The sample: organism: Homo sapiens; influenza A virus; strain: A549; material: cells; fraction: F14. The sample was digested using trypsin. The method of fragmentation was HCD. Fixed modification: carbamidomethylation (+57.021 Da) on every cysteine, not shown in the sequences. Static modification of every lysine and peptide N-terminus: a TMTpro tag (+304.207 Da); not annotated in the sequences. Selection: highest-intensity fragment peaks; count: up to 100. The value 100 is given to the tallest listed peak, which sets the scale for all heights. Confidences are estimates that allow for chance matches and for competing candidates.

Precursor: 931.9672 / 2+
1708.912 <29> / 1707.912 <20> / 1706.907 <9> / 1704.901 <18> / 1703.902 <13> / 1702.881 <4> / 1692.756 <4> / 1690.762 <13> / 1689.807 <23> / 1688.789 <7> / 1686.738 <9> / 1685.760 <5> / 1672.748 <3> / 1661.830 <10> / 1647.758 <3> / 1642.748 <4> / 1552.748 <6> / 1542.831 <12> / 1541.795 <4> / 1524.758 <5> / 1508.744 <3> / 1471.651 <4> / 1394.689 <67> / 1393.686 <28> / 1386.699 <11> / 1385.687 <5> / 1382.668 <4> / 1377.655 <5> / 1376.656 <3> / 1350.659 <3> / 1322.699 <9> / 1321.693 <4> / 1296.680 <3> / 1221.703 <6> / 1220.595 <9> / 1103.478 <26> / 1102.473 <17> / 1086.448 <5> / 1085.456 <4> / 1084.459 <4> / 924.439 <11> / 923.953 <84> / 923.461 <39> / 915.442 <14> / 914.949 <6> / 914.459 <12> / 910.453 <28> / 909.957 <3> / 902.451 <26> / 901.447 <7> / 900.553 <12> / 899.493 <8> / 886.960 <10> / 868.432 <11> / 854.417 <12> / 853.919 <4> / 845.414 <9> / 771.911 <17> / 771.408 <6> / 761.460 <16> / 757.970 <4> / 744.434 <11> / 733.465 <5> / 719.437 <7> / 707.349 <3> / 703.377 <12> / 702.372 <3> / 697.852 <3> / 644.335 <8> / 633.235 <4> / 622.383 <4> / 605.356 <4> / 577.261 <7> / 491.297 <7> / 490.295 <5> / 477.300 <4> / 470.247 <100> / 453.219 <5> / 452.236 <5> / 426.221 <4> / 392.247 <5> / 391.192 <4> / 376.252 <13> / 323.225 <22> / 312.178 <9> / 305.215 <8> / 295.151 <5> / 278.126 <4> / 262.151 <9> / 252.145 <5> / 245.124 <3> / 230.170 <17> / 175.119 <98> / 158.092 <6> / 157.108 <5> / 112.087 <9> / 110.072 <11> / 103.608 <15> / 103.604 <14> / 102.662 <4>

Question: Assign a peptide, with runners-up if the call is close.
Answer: ATQRPPYCDGTHR
Probability: 0.99

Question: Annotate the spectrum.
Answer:
- y1, 175.119
- y2, 312.178
- y4, 470.247
- y9, 1102.473
- b1, 376.252
- b2, 477.300
- b3, 605.356
- b4, 761.460
- b9, 1393.686
- y1-H2O, 157.108
- y1-NH3, 158.092
- y2-NH3, 295.151
- y4-H2O, 452.236
- y4-NH3, 453.219
- y9-H2O, 1084.459
- y9-NH3, 1085.456
- b4-NH3, 744.434
- b9-NH3, 1376.656
- a4, 733.465
- parent-NH3²⁺, 923.461
- internal PPYCD, 633.235
- immonium H, 110.072
- immonium R-NH3, 112.087
- whole tag, 305.215
- b9-NH3 isotope, 1377.655